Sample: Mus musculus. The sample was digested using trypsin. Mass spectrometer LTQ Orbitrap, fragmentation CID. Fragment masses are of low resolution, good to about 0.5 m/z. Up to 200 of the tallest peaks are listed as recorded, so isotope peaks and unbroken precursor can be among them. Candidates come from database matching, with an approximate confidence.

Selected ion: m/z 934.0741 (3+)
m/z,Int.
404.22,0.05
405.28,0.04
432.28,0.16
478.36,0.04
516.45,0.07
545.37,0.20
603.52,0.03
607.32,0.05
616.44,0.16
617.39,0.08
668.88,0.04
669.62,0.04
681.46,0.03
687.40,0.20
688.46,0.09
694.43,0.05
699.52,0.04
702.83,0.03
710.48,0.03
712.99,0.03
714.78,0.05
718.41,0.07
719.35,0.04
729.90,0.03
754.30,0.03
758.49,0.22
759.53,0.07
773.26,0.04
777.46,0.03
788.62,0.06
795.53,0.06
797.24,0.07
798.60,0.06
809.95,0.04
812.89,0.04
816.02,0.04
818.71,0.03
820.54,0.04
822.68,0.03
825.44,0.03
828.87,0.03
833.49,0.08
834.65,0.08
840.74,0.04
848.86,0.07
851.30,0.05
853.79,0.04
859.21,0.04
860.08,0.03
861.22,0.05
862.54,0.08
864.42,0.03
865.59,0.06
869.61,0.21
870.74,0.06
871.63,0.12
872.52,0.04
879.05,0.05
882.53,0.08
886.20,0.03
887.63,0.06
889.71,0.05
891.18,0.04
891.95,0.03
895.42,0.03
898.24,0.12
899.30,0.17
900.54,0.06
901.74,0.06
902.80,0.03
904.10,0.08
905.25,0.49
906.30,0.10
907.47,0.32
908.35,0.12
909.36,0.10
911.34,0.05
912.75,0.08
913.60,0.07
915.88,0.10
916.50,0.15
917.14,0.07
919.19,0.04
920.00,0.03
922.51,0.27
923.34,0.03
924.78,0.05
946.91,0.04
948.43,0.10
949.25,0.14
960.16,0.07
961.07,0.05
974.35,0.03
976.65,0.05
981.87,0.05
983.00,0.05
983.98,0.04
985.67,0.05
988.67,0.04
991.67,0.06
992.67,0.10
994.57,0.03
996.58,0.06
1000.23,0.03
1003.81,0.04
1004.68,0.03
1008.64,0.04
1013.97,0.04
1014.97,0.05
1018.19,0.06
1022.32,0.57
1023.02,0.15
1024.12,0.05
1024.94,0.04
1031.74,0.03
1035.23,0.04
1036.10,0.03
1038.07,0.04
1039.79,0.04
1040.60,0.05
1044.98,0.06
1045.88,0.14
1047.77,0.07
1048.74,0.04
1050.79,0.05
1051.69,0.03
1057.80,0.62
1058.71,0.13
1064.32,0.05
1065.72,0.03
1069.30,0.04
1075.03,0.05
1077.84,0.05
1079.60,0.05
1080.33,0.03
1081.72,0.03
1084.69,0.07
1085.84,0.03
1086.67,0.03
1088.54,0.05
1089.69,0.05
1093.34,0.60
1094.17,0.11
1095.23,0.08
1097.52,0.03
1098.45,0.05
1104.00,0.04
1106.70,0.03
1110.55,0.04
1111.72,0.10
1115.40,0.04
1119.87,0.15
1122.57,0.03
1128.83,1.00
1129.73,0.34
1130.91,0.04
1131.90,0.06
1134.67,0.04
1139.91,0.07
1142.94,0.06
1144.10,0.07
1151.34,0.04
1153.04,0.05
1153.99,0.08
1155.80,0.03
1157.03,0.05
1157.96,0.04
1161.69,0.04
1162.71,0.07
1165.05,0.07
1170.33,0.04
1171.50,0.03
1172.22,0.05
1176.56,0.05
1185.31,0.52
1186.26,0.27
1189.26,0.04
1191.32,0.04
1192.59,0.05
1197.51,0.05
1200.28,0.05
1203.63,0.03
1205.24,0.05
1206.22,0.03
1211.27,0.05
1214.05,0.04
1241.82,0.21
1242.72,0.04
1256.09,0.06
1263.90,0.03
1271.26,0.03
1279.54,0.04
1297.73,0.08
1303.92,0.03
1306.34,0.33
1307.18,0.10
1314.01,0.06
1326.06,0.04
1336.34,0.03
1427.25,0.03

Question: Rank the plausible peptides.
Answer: [Acetyl]-M[Oxidation]ELLAAAFSAAC[Carbamidomethyl]AVDHDSSTSESDTR (0.99)

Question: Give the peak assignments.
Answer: b3 (432.28), y4 (478.36), b4 (545.37), y5 (607.32), b5 (616.44), b5 isotope (617.39), b6 (687.40), b6 isotope (688.46), y6 (694.43), b7 (758.49), b7 isotope (759.53), y7 (795.53), y16^2+ (869.61), y8 (882.53), y17^2+ (905.25), b17-H2O^2+ (907.47), b17^2+ (916.50), y18^2+ (948.43), b9 (992.67), y19^2+ (1022.32), y20^2+ (1057.80), y21^2+ (1093.34), y22^2+ (1128.83), b11 (1134.67), y23^2+ (1185.31), y24^2+ (1241.82), y25^2+ (1306.34)